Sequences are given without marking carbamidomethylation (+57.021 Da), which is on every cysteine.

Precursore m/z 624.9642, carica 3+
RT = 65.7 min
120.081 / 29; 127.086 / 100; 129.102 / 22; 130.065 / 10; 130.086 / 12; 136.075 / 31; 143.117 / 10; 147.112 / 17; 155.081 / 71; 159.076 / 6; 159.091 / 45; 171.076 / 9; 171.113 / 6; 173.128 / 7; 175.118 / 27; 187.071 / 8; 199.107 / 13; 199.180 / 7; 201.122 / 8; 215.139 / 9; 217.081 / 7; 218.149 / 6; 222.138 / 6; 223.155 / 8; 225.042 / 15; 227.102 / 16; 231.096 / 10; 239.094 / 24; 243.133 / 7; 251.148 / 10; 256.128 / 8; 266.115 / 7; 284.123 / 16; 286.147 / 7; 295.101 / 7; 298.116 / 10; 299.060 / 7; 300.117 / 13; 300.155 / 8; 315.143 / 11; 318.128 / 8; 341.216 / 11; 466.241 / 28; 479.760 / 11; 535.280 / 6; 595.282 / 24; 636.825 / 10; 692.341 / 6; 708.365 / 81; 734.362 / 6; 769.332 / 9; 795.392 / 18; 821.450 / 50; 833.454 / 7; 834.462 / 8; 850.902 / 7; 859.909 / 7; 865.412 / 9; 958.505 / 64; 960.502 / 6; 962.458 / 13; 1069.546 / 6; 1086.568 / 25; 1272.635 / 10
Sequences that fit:
#1 GPESTEWQHILEYQR (prob. 0.99)
Modifications: none
Elemental formula: C83H121N23O27
Calculated mass: 1871.8802 Da
Precursor mass error: -5.0 ppm
Matched intensity: 71%
Cleavages seen: 10 of 14
Source protein: Inactive serine/threonine-protein kinase TEX14 (Tex14, Q7M6U3)
Position in protein: 975-989
Taxon: Mus musculus
Precursor neutral mass: 1871.871 Da
Interpreted peaks:
- a2, 127.086
- immonium Y, 136.075
- b2, 155.081
- immonium W, 159.091
- y1, 175.118
- internal PE-CO, 199.107
- internal LE-CO, 215.139
- internal ES, 217.081
- internal HI-CO, 223.155
- internal PE, 227.102
- internal TE, 231.096
- internal LE, 243.133
- internal HI, 251.148
- a3, 256.128
- b3-H2O, 266.115
- b3, 284.123
- y2-NH3, 286.147
- internal EST-H2O, 300.117
- internal WQ, 315.143
- internal EST, 318.128
- y3, 466.241
- y7++, 479.760
- y4, 595.282
- y9++, 636.825
- y10-H2O++, 692.341
- y5, 708.365
- y12++, 795.392
- y6, 821.450
- y13-H2O++, 850.902
- y13++, 859.909
- y7, 958.505
- y8-NH3, 1069.546
- y8, 1086.568
- y9, 1272.635

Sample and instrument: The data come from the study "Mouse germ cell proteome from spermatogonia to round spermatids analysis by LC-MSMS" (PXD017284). The sample was sourced from Mus musculus. Conditions of this sample: material: male germ cells; fraction: fraction 2. Proteins were cut into peptides with trypsin. The measurements used Q Exactive HF as the mass spectrometer and HCD for fragmentation.